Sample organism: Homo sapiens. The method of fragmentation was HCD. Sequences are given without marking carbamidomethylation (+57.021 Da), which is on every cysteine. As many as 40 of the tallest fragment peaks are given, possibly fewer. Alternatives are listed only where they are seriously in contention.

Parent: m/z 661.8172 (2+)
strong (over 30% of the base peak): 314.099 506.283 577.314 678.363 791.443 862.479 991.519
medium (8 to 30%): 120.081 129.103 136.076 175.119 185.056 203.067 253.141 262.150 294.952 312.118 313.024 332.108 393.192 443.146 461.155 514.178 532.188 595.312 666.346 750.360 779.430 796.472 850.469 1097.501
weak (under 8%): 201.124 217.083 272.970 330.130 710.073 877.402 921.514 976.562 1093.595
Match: DSEEALTALMSR (confident)
Mods: none | Formula: C53H91N15O22S | Monoisotopic mass: 1321.6184 Da | Matched intensity: 69% | Backbone bonds with an ion: 10 of 11 | Protein match: Actin-related protein 8 (ACTR8, Q9H981) | Taxon: Homo sapiens | Stretches of unproven order: D1-S2
What each peak is: 175.119 = y1, 185.056 = b2-H2O, 203.067 = b2, 217.083 = internal SE, 262.150 = y2, 312.118 = internal EEA-H2O, 314.099 = b3-H2O, 330.130 = internal EEA, 332.108 = b3, 393.192 = y3, 443.146 = b4-H2O, 461.155 = b4, 506.283 = y4, 514.178 = b5-H2O, 532.188 = b5, 577.314 = y5, 678.363 = y6, 791.443 = y7, 862.479 = y8, 991.519 = y9